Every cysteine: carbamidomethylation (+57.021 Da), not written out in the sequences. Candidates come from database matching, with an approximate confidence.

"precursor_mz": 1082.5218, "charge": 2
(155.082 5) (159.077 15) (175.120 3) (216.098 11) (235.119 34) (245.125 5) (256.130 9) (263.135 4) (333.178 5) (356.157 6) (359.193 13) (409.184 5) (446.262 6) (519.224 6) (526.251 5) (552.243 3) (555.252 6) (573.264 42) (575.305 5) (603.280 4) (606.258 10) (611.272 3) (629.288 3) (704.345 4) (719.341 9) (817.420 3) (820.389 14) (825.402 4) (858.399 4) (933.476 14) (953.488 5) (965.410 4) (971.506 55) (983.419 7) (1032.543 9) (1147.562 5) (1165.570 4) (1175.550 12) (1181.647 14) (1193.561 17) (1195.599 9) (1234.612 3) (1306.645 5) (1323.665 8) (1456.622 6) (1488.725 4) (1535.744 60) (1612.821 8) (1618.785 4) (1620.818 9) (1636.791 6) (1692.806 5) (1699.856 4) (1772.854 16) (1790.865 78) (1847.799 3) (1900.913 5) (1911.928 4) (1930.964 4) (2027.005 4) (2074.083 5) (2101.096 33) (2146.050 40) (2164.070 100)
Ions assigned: 333.18 y3+ +GEK, 446.26 y4+ +L, 575.31 y5+ +E, 704.35 y6+ +E, 971.51 y9+ +PGL, 1181.65 y11+ +PI, 1612.82 y15+, 1699.86 y16+ +S, 2027.01 y19+ +PTE, 235.12 b2+ +HP, 552.24 b5+ +TES, 983.42 b9+, 1193.56 b11+ +PI, 953.49 y9-H2O+, 1911.93 y18-H2O+, 965.41 b9-H2O+, 1175.55 b11-H2O+, 1165.57 a11+, 2164.07 precursor+, 526.25 PGLEE internal
Best candidate: HPTESPYGNPIPGLEELGEK - 90%
Calculated mass: 2163.0484 Da; Explained intensity: 37%; Cleavages seen: 10 of 19; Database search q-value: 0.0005; Protein: Iron-dependent repressor IdeR (ideR, A0ABY3Z0Z1); Observed mass: 2163.029 Da; Order not fixed by the main ion series: T3-E4, P6-N9, P10-I11, P12-L14, G18-K20
Probably co-isolated: SASQPGTPDQYVLTLSCPDK, 2+, precursor 1082.51. Ions: 159.08 b2+, 359.19 y3+, 519.22 y4+, 606.26 y5+, 629.29 b7+, 719.34 y6+, 820.39 y7+, 933.48 y8+, 1032.54 y9+, 1195.60 y10+, 1323.67 y11+, 1535.74 y13+, 1636.79 y14+, 1790.87 y16+

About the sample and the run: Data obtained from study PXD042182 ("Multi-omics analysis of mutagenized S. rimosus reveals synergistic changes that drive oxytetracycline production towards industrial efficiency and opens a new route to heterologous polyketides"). The material is from Streptomyces rimosus subsp. rimosus. Digestion enzyme: trypsin. The instrument used was Q Exactive HF. The peak lists were processed by MaxQuant, which moves fragments of known charge to their 1+ m/z.